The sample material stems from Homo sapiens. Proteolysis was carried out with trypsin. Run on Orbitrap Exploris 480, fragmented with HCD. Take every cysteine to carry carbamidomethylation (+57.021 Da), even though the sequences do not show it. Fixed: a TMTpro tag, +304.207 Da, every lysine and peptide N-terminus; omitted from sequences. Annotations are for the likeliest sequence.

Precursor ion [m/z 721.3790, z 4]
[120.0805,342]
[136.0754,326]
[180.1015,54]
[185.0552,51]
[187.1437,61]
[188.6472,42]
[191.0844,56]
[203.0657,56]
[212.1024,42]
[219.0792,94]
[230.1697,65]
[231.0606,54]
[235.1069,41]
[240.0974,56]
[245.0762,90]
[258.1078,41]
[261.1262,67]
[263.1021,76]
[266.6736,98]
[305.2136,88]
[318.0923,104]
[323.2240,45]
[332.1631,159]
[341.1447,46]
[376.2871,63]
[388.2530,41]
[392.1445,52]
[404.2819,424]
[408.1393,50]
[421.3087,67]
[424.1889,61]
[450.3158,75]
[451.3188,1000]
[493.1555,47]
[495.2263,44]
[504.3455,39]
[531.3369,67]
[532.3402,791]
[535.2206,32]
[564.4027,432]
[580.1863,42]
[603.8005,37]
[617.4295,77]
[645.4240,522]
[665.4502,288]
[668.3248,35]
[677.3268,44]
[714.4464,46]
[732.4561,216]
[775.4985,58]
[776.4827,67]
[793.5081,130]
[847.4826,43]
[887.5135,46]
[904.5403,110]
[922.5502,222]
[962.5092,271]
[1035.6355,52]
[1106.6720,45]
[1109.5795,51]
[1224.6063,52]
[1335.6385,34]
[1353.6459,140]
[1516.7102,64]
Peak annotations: y1 = 451.3188, y2 = 564.4027, y3 = 665.4502, y4 = 793.5081, y5 = 922.5502, y6 = 1035.6355, y7 = 1106.6720, b1 = 404.2819, b2 = 532.3402, b3 = 645.4240, b4 = 732.4561, b5 = 847.4826, b6 = 962.5092, b7 = 1109.5795, b8 = 1224.6063, b9 = 1353.6459, b10 = 1516.7102, y4-H2O = 775.4985, y4-NH3 = 776.4827, y4-H2O^2+ = 388.2530, y5-H2O = 904.5403, b4-H2O = 714.4464, b9-H2O = 1335.6385, a1 = 376.2871, a2 = 504.3455, a3 = 617.4295, int. SN[Deamidated]-H2O = 185.0552, int. M[Oxidation]A-CO = 191.0844, int. SN[Deamidated] = 203.0657, int. M[Oxidation]A = 219.0792, int. N[Deamidated]D = 231.0606, int. DF-CO = 235.1069, int. EQ-H2O = 240.0974, int. DE = 245.0762, int. EQ = 258.1078, int. IM[Oxidation] = 261.1262, int. DF = 263.1021, int. SN[Deamidated]D = 318.0923, int. IM[Oxidation]A = 332.1631, int. FDE = 392.1445, int. DEY = 408.1393, int. YIM[Oxidation] = 424.1889, int. N[Deamidated]DFD = 493.1555, int. YIM[Oxidation]A = 495.2263, imm(F) = 120.0805, imm(Y) = 136.0754, cleaved tag = 305.2136
ID: VQLSN[Deamidated]DFDEYIM[Oxidation]AIEQTIK, high, 99%
Modified residues: deamidation on N5 and oxidation on M12
Calculated mass: 2881.4916 Da
Intensity explained: 89%
From protein: Complement C3 (C3, P01024)
Organism: Homo sapiens
Observed mass: 2881.487 Da
Stretches of unproven order: I11-M12